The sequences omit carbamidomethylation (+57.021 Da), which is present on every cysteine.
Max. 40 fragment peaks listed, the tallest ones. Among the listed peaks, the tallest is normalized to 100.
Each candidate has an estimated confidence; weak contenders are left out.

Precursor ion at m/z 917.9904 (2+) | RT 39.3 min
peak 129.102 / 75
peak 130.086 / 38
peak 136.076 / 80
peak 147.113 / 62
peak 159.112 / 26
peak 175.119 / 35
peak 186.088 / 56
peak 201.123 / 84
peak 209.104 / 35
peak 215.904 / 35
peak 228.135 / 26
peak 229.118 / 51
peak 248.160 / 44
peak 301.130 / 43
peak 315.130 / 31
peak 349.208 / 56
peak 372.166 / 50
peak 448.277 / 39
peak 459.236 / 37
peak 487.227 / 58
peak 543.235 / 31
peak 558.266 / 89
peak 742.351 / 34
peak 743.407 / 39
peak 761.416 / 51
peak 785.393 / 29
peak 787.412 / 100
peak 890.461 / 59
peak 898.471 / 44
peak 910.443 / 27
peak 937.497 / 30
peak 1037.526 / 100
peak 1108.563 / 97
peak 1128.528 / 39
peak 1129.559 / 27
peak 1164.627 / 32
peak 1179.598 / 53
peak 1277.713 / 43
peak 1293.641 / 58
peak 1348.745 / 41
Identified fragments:
129.102	y_1-H2O+
130.086	y_1-NH3+
136.076	imm Y
147.113	y_1+
159.112	a_2+
248.160	y_2+
349.208	y_3+
372.166	int YHA
448.277	y_4+
459.236	a_4+
487.227	b_4+
558.266	b_5+
743.407	y_13++
785.393	b_7+
898.471	b_8+
937.497	y_8+
1164.627	y_10+
1277.713	y_11+
1348.745	y_12+
Peptide call: SVYHALNLFNLDVTTK
P(correct): 0.99
Other possibilities: none
PTMs: none | Elemental formula: C84H131N21O25 | Calculated mass: 1833.9625 Da | Matched intensity: 46% | Cleavages seen: 10 of 15 | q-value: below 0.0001 | Measured neutral mass: 1833.966 Da | Order taken from the database: S1-Y3, F9-D12
Probable second peptide in the scan: DLENANAAFETAEATLR, charge 2, m/z 918.44; its peaks: y_1+ 175.119, b_2+ 229.118, y_7+ 761.416, y_8+ 890.461, y_9+ 1037.526, y_10+ 1108.563, y_11+ 1179.598, y_12+ 1293.641

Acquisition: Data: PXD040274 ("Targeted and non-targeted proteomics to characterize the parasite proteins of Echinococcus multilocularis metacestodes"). Sample species: Echinococcus multilocularis. Vesicle tissue lysed in 8 M urea, reduced, alkylated, short SDS-PAGE, lane cut into five slices, in-gel trypsin digestion; nanoLC C18 40-min gradient on Q Exactive, data-dependent top-10 label-free acquisition. Sample details: material: metacestode vesicle tissue; method: nanoLC C18, Q Exactive, data-dependent label-free. Protease: trypsin. The data were collected using HCD fragmentation.